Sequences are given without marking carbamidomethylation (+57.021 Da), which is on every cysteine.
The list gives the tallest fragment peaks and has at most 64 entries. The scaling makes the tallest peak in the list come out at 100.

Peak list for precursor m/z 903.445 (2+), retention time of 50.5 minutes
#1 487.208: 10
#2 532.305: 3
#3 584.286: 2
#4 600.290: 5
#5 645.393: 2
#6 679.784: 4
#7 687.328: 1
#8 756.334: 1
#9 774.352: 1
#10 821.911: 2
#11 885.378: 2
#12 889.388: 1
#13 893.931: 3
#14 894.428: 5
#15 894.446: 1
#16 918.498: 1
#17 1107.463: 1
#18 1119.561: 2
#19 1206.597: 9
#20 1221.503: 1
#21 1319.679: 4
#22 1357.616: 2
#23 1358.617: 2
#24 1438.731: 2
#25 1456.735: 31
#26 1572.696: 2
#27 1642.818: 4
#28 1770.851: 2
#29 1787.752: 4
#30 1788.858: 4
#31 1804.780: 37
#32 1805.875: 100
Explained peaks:
ion	m/z
b3	487.208
y5	532.305
b4	600.290
y6	645.393
b5	687.328
b6	774.352
y15(2+)	821.911
b7	889.388
parent-18(2+)	894.446
y11	1119.561
y12	1206.597
y13	1319.679
y14-18	1438.731
y14	1456.735
y15	1642.818
parent	1805.875
Ranked matches: {"YWHLSSDGNTLSQGIK": 0.99}
Mods: none; Chemical formula: C80H120N22O26; Calculated monoisotopic mass: 1804.8744 Da; Matched intensity: 71%

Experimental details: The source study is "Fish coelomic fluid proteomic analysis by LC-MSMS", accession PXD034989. Protein cleavage by trypsin. The instrument used was timsTOF Pro.